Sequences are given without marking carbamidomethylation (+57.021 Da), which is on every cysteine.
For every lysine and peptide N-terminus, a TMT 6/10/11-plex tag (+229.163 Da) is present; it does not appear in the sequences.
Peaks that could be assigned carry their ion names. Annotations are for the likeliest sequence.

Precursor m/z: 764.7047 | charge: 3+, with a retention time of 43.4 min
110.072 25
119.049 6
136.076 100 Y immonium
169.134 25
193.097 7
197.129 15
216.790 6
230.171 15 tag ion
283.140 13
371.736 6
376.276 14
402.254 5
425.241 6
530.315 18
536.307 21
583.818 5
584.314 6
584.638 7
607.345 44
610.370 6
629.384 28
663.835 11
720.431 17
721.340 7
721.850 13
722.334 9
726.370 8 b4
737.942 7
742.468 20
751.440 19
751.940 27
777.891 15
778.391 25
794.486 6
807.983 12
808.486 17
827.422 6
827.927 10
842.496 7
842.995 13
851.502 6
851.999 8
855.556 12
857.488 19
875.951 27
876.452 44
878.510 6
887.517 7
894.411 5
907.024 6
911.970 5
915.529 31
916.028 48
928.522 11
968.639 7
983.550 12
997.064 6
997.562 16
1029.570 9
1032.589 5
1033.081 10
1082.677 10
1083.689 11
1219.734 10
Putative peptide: N(deam)AFYIGSYQQCINEAQR
Posterior probability: 45%
Not ruled out: EQDMDGSLNRCSPGDLLR, 5%; other, 50%
Neutral mass: 2291.092 Da

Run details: The biological material was derived from Rattus norvegicus. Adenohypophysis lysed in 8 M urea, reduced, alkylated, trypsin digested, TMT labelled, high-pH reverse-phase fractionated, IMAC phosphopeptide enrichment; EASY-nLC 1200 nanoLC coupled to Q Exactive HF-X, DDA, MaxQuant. Proteins were subjected to digestion with trypsin. Fragmentation: HCD.